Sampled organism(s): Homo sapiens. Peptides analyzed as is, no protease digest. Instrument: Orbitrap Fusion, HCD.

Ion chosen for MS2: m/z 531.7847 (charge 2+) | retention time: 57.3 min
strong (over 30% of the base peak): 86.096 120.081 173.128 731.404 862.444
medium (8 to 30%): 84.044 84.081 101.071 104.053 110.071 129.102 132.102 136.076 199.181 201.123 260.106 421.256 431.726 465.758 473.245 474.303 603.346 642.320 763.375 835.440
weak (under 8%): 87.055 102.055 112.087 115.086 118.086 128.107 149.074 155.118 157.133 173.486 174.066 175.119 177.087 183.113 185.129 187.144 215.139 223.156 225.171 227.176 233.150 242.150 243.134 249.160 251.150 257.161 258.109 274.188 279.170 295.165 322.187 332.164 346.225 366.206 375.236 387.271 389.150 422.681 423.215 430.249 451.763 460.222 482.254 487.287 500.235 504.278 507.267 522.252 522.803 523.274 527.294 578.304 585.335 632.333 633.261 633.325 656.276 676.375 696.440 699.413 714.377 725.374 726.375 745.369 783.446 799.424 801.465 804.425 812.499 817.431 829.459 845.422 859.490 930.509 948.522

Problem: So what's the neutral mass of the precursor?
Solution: Using (m/z − 1.00728) × 2, the mass is 1061.555 Da.

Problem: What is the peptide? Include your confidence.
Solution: SIMQESIRV
Est. probability: 99%

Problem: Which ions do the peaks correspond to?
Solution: [(84.044, "imm. E-H2O"), (86.096, "imm. L/I"), (101.071, "imm. Q"), (102.055, "imm. E"), (104.053, "imm. M"), (112.087, "imm. R-NH3"), (118.086, "y1+"), (173.128, "a2+"), (183.113, "b2-H2O+"), (201.123, "b2+"), (257.161, "y2-NH3+"), (258.109, "internal QE"), (260.106, "internal MQ"), (274.188, "y2+"), (332.164, "b3+"), (366.206, "y6++"), (387.271, "y3+"), (389.150, "internal MQE"), (423.215, "y7-NH3++"), (431.726, "y7++"), (460.222, "b4+"), (473.245, "b8++"), (474.303, "y4+"), (523.274, "p-NH3++"), (585.335, "y5-H2O+"), (603.346, "y5+"), (714.377, "y6-NH3+"), (731.404, "y6+"), (845.422, "y7-NH3+"), (862.444, "y7+")]

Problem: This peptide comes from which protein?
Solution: WASH complex subunit 5 (WASHC5, Q12768), residues 566 to 574.

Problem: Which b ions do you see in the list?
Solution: b2, b3, b4 and b8.

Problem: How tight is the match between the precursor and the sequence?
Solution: By calculation the m/z is 531.7842, which means an error of +0.9 ppm.